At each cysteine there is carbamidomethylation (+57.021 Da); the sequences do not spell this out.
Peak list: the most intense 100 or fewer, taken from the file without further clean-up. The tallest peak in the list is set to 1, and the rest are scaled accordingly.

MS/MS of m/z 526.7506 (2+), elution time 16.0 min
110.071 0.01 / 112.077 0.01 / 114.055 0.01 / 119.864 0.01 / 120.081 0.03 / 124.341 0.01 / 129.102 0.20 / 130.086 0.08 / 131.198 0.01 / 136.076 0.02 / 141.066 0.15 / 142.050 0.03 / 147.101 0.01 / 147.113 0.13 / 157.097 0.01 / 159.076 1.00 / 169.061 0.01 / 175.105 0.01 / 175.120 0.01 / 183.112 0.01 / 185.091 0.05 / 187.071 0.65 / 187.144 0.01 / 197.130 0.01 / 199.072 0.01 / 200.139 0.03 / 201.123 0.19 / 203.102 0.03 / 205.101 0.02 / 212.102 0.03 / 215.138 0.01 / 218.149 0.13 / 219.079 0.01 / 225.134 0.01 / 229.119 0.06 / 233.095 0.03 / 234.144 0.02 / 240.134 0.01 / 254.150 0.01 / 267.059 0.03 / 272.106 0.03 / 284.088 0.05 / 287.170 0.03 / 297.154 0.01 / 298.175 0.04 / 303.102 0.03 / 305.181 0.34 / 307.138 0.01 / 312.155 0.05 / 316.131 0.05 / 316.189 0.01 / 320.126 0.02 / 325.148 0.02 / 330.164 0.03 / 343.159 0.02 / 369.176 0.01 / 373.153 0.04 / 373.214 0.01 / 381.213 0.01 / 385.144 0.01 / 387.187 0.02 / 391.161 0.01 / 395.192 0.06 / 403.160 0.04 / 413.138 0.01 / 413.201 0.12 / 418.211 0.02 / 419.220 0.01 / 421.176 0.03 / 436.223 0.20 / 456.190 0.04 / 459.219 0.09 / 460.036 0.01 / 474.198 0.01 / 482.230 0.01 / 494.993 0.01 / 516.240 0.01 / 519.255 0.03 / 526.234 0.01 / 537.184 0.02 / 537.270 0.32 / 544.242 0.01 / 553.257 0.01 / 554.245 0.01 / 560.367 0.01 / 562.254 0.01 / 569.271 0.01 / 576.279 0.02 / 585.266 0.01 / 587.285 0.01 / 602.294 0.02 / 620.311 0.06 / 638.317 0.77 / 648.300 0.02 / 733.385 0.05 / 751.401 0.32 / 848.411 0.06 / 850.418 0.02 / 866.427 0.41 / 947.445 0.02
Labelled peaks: 147.113 (y1), 218.149 (y2), 305.181 (y3), 436.223 (y4), 537.270 (y5), 638.317 (y6), 751.401 (y7), 866.427 (y8), 187.071 (b2), 129.102 (y1-H2O), 130.086 (y1-NH3), 200.139 (y2-H2O), 201.123 (y2-NH3), 287.170 (y3-H2O), 418.211 (y4-H2O), 519.255 (y5-H2O), 620.311 (y6-H2O), 733.385 (y7-H2O), 848.411 (y8-H2O), 169.061 (b2-H2O), 284.088 (b3-H2O), 159.076 (a2), 185.091 (int(TT-H2O)), 187.144 (int(LT-CO)), 197.130 (int(LT-H2O)), 203.102 (int(TT)), 205.101 (int(TM-CO)), 215.138 (int(LT)), 219.079 (int(MS)), 229.119 (int(DL)), 233.095 (int(TM)), 298.175 (int(LTT-H2O)), 312.155 (int(DLT-H2O)), 316.189 (int(LTT)), 320.126 (int(TMS)), 330.164 (int(DLT)), 391.161 (int(TMSA)), 421.176 (int(TTMS))
Best match: DADLTTMSAK
Estimated confidence: almost certain
PTMs: none
Error: +1.0 ppm
Backbone bonds with an ion: 8 of 9
Source protein: Upstream activation factor subunit spp27 (408520, A0A7M7R4L6)
Residues: 19-28
Species: Apis mellifera
Measured neutral mass: 1051.487 Da

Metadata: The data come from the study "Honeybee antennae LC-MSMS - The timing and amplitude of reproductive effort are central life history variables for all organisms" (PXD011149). The sample comes from Apis mellifera. The peptides come from proteins digested with trypsin. Instrument used: Q Exactive.